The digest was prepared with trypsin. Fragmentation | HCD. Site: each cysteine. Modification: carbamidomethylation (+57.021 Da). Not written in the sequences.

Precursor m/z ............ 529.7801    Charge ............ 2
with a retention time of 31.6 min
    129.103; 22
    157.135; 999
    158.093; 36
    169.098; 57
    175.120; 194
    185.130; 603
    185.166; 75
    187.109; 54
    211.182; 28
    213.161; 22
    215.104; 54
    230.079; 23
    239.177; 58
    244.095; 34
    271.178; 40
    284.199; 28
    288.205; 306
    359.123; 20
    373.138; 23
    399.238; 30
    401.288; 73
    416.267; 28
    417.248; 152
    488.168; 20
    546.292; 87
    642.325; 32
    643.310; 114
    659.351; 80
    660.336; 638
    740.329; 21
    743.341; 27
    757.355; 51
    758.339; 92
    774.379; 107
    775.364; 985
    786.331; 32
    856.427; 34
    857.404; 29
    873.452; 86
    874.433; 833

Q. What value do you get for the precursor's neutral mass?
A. With 1.00728 as the proton mass, (m/z − 1.00728) × 2 = 1057.546 Da.

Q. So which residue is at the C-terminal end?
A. Arginine, i.e. R.

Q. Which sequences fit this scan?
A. {"ALVDNEQ(+0.98)LR": 0.99}

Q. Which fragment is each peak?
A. 175.120 is y1; 288.205 is y2; 417.248 is y3; 546.292 is y4; 660.336 is y5; 775.364 is y6; 874.433 is y7; 185.130 is b2; 284.199 is b3; 158.093 is y1-NH3; 271.178 is y2-NH3; 399.238 is y3-H2O; 642.325 is y5-H2O; 643.310 is y5-NH3; 757.355 is y6-H2O; 758.339 is y6-NH3; 856.427 is y7-H2O; 857.404 is y7-NH3; 157.135 is a2; 185.166 is internal LV-CO; 187.109 is internal VD-CO; 213.161 is internal LV; 215.104 is internal VD; 230.079 is internal DN; 244.095 is internal NE; 359.123 is internal DNE; 373.138 is internal NEQ(+0.98); 488.168 is internal DNEQ(+0.98)